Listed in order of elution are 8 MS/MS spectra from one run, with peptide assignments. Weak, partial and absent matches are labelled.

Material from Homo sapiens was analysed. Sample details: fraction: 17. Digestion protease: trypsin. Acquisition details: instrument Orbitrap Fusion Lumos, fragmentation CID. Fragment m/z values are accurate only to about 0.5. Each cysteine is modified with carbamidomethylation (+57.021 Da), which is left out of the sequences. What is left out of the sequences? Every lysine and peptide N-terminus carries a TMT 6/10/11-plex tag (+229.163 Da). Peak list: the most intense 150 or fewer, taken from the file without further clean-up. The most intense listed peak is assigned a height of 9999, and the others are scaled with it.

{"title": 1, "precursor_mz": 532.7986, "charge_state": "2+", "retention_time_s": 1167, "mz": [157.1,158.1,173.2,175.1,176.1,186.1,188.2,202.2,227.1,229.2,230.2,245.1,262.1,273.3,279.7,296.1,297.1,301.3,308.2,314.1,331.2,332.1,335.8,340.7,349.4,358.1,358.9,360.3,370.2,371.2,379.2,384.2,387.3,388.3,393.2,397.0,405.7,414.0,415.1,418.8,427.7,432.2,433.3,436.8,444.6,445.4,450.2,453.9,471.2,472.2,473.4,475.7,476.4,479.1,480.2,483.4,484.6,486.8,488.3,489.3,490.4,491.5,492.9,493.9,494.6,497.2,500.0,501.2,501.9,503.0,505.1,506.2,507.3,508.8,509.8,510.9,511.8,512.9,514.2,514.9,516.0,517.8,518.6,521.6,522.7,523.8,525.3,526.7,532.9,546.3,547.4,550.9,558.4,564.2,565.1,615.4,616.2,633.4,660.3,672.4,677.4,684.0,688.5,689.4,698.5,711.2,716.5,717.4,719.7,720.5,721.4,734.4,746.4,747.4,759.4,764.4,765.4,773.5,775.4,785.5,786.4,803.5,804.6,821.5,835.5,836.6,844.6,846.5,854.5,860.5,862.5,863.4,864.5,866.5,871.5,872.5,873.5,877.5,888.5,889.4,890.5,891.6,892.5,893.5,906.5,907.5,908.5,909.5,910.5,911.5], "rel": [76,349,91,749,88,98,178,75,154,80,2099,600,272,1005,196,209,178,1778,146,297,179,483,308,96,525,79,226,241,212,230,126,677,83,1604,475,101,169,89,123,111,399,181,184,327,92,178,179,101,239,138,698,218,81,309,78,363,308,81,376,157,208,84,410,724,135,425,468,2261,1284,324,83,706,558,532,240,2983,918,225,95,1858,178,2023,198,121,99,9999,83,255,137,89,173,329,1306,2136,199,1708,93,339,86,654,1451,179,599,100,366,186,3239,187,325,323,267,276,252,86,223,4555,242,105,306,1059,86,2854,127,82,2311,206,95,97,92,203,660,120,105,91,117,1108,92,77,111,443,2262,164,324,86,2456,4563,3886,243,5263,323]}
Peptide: ASLGGTSSR
Confidence: firm
Mods: only the fixed ones
Precursor error: +0.2 ppm
Matched intensity: 46%
From protein: Leucine-rich repeat flightless-interacting protein 1 (LRRFIP1, Q32MZ4)
Residues: 109-117
Species: Homo sapiens
Ion assignments: 175.1 -> y1, 262.1 -> y2, 564.2 -> y6, 677.4 -> y7, 764.4 -> y8, 301.3 -> b1, 388.3 -> b2, 501.2 -> b3, 558.4 -> b4, 615.4 -> b5, 716.5 -> b6, 803.5 -> b7, 890.5 -> b8, 158.1 -> y1-NH3, 746.4 -> y8-H2O, 370.2 -> b2-H2O, 483.4 -> b3-H2O, 698.5 -> b6-H2O, 785.5 -> b7-H2O, 872.5 -> b8-H2O, 273.3 -> a1, 360.3 -> a2, 473.4 -> a3, 688.5 -> a6, 775.4 -> a7, 862.5 -> a8, 523.8 -> parent-H2O++, 565.1 -> y6 isotope, 616.2 -> b5 isotope, 717.4 -> b6 isotope, 765.4 -> y8 isotope, 786.4 -> b7-H2O isotope, 804.6 -> b7 isotope, 873.5 -> b8-H2O isotope, 891.6 -> b8 isotope

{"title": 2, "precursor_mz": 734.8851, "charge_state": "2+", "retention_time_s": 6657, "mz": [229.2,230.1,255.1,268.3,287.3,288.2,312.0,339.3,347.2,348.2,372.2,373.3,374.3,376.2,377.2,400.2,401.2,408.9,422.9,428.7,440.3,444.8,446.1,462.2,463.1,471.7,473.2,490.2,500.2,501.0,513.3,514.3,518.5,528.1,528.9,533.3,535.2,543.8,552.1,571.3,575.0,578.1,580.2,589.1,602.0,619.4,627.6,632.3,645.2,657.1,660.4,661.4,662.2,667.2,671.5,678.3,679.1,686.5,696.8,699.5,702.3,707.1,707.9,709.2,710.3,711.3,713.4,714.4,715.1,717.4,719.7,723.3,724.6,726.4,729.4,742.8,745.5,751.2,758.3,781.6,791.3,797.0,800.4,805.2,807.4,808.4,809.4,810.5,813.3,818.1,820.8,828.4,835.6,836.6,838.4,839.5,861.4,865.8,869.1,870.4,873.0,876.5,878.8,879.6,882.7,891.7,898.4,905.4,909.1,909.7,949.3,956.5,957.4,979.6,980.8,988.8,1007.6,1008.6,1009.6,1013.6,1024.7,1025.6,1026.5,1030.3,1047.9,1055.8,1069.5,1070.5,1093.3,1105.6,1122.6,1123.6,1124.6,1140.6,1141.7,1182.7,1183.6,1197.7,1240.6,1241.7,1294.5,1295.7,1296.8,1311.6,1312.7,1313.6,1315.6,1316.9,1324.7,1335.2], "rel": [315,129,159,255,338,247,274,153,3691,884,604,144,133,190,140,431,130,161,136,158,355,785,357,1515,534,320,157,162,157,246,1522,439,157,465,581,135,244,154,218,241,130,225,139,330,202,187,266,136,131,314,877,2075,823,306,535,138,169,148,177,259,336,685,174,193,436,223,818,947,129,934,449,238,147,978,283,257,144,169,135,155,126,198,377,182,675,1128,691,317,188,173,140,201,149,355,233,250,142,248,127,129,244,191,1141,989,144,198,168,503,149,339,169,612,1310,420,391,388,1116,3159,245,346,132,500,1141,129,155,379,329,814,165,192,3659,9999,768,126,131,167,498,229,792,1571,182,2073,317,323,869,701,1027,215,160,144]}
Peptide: GLLFFAEN[Deamidated]GDR
Confidence: firm
Mods: deamidation on N8
Precursor error: -0.3 ppm
Matched intensity: 23%
From protein: Laminin subunit alpha-3 (LAMA3, Q16787)
Residues: 2633-2643
Species: Homo sapiens
Ion assignments: 347.2 -> y3, 462.2 -> y4, 662.2 -> y6, 956.5 -> y8, 1069.5 -> y9, 535.2 -> y9++, 287.3 -> b1, 400.2 -> b2, 513.3 -> b3, 660.4 -> b4, 807.4 -> b5, 1007.6 -> b7, 1122.6 -> b8, 372.2 -> a2, 979.6 -> a7, 401.2 -> b2 isotope, 463.1 -> y4 isotope, 514.3 -> b3 isotope

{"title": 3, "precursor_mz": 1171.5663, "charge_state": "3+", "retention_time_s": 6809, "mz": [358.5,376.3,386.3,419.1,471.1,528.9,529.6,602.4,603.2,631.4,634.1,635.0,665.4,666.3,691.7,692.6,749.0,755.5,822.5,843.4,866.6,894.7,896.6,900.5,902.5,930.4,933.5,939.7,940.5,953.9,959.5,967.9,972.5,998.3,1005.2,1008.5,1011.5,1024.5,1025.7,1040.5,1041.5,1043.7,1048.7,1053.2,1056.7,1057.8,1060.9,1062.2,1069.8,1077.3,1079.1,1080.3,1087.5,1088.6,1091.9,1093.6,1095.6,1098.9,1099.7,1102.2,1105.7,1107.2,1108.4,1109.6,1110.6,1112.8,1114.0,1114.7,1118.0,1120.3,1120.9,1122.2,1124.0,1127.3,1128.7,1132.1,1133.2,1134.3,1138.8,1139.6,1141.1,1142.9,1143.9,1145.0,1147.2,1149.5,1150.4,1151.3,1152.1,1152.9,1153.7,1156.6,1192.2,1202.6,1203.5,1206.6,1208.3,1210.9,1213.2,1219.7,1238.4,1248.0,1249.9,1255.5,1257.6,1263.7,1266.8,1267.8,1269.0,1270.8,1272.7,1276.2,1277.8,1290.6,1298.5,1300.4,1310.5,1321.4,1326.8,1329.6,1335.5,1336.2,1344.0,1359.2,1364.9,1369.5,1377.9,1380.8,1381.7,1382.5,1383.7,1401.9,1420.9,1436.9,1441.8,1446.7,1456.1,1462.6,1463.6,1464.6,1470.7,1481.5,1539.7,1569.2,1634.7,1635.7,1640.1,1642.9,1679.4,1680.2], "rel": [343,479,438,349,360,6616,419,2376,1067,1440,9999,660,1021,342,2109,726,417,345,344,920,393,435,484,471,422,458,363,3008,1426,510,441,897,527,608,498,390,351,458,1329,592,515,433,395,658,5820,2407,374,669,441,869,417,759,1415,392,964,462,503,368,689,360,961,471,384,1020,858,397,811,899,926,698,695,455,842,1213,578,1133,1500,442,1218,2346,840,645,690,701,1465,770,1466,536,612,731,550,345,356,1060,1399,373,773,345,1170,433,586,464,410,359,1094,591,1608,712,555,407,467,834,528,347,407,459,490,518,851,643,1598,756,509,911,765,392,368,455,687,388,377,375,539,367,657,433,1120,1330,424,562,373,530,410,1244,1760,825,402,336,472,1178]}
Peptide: AGLCPDEDDMEGDSFFDDPIPKPEK at M+1
Confidence: firm
Mods: only the fixed ones
Matched intensity: 41%
From protein: Centrosomal protein 43 (CEP43, O95684)
Residues: 241-265
Species: Homo sapiens
Ion assignments: 376.3 -> y1, 602.4 -> y3, 1056.7 -> y5, 528.9 -> y5++, 1266.8 -> y7, 634.1 -> y7++, 691.7 -> y8++, 939.7 -> y12++, 665.4 -> y13+++, 1025.7 -> y14++, 1213.2 -> y17++, 1335.5 -> y19++, 631.4 -> b4, 843.4 -> b6, 972.5 -> b7, 1087.5 -> b8, 1202.6 -> b9, 1462.6 -> b11, 1634.7 -> b13, 1456.1 -> b22++, 1364.9 -> y8-NH3, 603.2 -> y3 isotope, 1057.8 -> y5 isotope, 1088.6 -> b8 isotope, 1267.8 -> y7 isotope, 1463.6 -> b11 isotope, 1635.7 -> b13 isotope

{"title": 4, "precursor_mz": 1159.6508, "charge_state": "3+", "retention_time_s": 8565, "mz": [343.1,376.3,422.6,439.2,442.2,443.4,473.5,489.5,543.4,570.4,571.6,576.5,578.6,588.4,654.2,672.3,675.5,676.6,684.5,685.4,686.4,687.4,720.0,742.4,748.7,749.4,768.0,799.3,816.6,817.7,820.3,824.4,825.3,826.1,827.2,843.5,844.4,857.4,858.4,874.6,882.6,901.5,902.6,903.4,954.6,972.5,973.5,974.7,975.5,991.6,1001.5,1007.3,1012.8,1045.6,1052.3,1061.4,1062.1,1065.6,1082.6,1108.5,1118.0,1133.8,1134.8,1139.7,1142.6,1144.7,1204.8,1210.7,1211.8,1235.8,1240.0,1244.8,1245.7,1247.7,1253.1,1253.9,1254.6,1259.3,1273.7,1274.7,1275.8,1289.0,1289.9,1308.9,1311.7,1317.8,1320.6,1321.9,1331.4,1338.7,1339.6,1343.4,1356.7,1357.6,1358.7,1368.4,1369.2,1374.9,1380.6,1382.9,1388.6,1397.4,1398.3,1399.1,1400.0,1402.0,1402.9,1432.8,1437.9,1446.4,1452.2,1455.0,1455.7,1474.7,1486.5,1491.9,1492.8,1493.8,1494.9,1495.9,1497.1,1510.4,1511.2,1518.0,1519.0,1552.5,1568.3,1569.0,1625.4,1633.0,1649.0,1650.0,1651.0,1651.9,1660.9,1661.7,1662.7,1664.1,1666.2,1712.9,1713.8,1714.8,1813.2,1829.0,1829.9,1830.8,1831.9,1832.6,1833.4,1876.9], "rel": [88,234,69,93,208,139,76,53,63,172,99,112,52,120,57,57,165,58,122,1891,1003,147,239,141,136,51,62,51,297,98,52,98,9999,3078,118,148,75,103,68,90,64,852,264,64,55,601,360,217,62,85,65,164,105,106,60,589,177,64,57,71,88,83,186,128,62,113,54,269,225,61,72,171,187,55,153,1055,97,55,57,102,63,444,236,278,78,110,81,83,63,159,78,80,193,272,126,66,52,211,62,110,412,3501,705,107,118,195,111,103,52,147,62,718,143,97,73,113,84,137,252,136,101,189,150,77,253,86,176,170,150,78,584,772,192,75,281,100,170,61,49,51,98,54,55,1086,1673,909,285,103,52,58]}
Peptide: LVQN[Deamidated]GTEPSSLPFLDPNARPLVPEVSIK
Confidence: good
Mods: deamidation on N4
Precursor error: -0.8 ppm
Matched intensity: 42%
From protein: Multifunctional protein CAD (CAD, P27708)
Residues: 138-165
Species: Homo sapiens
Ion assignments: 376.3 -> y1, 901.5 -> y6, 1210.7 -> y9, 1649.0 -> y13, 825.3 -> y13++, 1061.4 -> y17++, 442.2 -> b2, 685.4 -> b4, 972.5 -> b7, 1829.0 -> b15, 1289.0 -> b22++, 1494.9 -> b26++, 1308.9 -> y22-H2O++, 686.4 -> b4 isotope, 902.6 -> y6 isotope, 973.5 -> b7 isotope, 1211.8 -> y9 isotope

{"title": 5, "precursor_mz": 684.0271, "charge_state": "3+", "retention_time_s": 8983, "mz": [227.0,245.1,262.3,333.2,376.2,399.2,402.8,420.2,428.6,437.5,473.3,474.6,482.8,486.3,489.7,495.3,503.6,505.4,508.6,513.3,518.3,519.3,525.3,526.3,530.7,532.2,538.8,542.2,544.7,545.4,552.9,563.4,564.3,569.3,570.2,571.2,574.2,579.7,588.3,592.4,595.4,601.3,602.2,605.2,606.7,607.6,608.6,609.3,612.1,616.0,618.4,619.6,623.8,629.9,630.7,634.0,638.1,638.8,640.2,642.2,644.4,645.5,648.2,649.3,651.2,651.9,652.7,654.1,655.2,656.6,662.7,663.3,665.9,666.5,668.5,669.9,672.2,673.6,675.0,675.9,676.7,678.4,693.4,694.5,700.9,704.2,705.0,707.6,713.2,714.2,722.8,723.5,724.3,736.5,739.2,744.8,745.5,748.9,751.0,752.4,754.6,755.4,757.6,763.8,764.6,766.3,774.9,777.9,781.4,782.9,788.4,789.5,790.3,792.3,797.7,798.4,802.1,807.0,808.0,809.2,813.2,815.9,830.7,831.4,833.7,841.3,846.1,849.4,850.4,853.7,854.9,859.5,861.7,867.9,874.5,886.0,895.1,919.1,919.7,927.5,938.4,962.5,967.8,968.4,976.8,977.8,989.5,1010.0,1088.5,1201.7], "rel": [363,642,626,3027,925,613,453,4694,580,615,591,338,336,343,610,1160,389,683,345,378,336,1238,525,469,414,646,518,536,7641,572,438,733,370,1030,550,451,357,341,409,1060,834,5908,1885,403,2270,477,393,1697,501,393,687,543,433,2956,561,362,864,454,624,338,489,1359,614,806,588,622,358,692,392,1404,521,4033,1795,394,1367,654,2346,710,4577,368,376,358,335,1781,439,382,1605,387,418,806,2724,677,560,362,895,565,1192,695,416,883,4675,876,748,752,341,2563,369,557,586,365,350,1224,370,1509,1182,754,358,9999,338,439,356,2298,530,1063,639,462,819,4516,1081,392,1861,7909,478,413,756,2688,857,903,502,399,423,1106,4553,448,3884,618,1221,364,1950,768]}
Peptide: LASMIEDVLGEGSVSASR
Confidence: firm
Mods: only the fixed ones
Precursor error: -1.0 ppm
Matched intensity: 40%
From protein: Eukaryotic translation initiation factor 4E transporter (EIF4ENIF1, Q9NRA8)
Residues: 319-336
Species: Homo sapiens
Ion assignments: 333.2 -> y3, 420.2 -> y4, 519.3 -> y5, 663.3 -> y7, 792.3 -> y8, 849.4 -> y9, 962.5 -> y10, 745.5 -> b5, 874.5 -> b6, 989.5 -> b7, 1088.5 -> b8, 1201.7 -> b9, 601.3 -> b9++, 629.9 -> b10++, 694.5 -> b11++, 722.8 -> b12++, 815.9 -> b14++, 859.5 -> b15++, 895.1 -> b16++, 831.4 -> y9-H2O, 592.4 -> b9-H2O++, 807.0 -> b14-H2O++, 886.0 -> b16-H2O++, 766.3 -> b13++ or y15-H2O++, 850.4 -> y9 isotope

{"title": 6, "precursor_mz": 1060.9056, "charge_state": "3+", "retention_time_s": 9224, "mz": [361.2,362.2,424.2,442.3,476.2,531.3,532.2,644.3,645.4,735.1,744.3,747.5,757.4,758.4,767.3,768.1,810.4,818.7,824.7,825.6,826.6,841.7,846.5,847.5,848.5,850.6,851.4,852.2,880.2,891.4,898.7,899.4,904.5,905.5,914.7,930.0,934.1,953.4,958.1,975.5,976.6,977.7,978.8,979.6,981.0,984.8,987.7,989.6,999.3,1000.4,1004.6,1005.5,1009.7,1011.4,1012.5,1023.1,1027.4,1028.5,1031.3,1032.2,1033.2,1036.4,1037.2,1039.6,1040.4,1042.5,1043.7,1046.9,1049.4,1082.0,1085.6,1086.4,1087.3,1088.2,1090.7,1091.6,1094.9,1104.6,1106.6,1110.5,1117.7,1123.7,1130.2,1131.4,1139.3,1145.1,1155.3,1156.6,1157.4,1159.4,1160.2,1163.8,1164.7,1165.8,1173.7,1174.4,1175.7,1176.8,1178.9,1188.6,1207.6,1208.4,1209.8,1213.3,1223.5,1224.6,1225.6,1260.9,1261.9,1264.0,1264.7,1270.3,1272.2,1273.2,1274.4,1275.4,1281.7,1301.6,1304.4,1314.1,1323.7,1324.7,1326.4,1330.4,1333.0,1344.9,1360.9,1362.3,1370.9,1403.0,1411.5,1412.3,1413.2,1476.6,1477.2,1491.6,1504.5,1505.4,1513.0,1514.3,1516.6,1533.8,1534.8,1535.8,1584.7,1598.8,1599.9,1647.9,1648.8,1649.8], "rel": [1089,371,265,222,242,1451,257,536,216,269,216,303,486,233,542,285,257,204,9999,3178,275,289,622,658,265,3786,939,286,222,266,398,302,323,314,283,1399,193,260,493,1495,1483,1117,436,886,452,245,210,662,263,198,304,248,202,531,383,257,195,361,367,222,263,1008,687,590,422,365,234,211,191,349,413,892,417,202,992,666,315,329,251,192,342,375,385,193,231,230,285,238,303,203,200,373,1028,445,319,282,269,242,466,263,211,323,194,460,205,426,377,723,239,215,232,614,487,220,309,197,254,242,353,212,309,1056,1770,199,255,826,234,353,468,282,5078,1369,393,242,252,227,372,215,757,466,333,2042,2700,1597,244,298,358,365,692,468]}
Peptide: EGDLLFTVAKDPIVNVWYSVN[Deamidated]GER
Confidence: fair
Ion assignments: 361.2 -> y3, 476.2 -> y4, 1011.4 -> y8, 1110.5 -> y9, 1224.6 -> y10, 1323.7 -> y11, 1533.8 -> y13, 1648.8 -> y14, 531.3 -> b3, 757.4 -> b5, 904.5 -> b6, 1104.6 -> b8, 930.0 -> b13++, 1036.4 -> b15++, 824.7 -> b11++ or y14++, 362.2 -> y3 isotope, 532.2 -> b3 isotope, 758.4 -> b5 isotope, 1012.5 -> y8 isotope, 1225.6 -> y10 isotope, 1649.8 -> y14 isotope

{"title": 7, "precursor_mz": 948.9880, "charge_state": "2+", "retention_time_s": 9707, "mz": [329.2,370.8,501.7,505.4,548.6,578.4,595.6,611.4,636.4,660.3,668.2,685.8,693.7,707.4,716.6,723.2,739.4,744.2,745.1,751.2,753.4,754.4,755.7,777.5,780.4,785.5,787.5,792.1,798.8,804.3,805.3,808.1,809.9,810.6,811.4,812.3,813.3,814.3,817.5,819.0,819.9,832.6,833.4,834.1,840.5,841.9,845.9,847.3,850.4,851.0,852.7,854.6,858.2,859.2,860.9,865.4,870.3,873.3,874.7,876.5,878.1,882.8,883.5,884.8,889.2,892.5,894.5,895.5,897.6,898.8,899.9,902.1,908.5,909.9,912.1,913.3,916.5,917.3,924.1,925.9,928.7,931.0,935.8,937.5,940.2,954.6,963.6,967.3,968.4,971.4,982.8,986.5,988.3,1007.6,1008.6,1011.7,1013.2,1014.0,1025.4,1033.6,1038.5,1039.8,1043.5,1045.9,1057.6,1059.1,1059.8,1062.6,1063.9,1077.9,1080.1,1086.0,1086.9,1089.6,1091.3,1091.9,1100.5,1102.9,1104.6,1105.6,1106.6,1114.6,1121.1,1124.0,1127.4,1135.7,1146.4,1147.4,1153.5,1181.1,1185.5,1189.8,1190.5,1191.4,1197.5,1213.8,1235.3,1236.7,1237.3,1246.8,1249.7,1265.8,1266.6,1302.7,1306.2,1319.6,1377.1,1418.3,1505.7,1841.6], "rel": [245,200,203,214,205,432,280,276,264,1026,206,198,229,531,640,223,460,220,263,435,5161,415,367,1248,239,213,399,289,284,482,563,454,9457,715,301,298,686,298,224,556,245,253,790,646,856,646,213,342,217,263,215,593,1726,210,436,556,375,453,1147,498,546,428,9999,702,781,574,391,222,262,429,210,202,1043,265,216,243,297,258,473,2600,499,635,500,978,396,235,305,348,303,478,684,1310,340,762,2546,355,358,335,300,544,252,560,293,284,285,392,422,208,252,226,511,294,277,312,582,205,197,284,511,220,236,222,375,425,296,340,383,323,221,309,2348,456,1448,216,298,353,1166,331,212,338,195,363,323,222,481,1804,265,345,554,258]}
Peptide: LDSQNAQGFEWLFL
Confidence: good
Mods: only the fixed ones
Precursor error: -0.3 ppm
Matched intensity: 10%
From protein: Twinfilin-2 (TWF2, Q6IBS0)
Residues: 73-86
Species: Homo sapiens
Ion assignments: 578.4 -> y4, 707.4 -> y5, 858.2 -> b6, 986.5 -> b7, 1043.5 -> b8, 1190.5 -> b9, 1319.6 -> b10, 1505.7 -> b11, 840.5 -> b6-H2O, 1025.4 -> b8-H2O, 859.2 -> b6 isotope, 1191.4 -> b9 isotope

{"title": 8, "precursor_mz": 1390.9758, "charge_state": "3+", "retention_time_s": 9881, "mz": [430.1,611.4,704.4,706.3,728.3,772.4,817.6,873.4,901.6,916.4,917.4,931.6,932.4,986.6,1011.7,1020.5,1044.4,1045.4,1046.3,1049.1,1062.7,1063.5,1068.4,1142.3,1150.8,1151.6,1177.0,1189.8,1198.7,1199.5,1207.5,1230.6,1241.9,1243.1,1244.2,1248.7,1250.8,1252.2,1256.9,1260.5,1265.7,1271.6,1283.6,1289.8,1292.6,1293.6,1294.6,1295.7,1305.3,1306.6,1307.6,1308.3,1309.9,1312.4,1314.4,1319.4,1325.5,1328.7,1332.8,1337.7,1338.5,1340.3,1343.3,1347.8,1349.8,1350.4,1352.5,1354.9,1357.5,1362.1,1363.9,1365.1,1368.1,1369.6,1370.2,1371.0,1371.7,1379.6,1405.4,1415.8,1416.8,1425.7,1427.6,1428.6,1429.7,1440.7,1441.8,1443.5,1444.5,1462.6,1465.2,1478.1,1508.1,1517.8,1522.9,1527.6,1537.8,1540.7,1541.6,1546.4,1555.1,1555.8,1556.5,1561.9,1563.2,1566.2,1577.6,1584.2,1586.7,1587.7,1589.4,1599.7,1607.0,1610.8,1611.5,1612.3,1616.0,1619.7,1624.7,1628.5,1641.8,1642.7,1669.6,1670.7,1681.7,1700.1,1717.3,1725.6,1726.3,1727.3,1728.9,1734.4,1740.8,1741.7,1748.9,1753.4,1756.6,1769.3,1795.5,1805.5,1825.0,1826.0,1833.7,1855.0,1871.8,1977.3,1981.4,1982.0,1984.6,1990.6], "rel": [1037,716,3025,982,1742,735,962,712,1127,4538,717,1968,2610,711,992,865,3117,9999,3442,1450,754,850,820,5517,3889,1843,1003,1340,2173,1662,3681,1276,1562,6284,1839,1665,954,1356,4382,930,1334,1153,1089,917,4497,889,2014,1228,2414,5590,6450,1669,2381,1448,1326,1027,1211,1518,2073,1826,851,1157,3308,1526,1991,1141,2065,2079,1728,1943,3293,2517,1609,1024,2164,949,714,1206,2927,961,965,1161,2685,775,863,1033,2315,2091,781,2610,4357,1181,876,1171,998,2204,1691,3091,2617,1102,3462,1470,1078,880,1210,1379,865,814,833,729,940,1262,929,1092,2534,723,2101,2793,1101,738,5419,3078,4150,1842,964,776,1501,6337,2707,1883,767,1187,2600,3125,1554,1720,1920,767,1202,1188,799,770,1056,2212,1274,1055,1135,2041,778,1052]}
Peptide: DNGPDGMEPEGVIESNWNEIVDSFDDM[Oxidation]NLSESLLR at M+2
Confidence: tentative
Other contenders: DNGPDGMEPEGVIESNW[Oxidation]NEIVDSFDDMNLSESLLR at M+2 - speculative; DNGPDGM[Oxidation]EPEGVIESN[Deamidated]WNEIVDSFDDMNLSESLLR at M+1 - speculative
Ion assignments, taking the likeliest candidate: 704.4 -> y6, 931.6 -> y8, 1250.8 -> y21++, 1371.7 -> y23++, 1563.2 -> y27++, 728.3 -> b5, 916.4 -> b7, 1045.4 -> b8, 1271.6 -> b10, 1427.6 -> b12, 1540.7 -> b13, 1669.6 -> b14, 1150.8 -> b19++, 1256.9 -> b21++, 1546.4 -> b26++, 1619.7 -> b27++, 1610.8 -> b27-H2O++, 1207.5 -> y20++ or b20++, 917.4 -> b7 isotope, 1046.3 -> b8 isotope, 1428.6 -> b12 isotope, 1541.6 -> b13 isotope, 1670.7 -> b14 isotope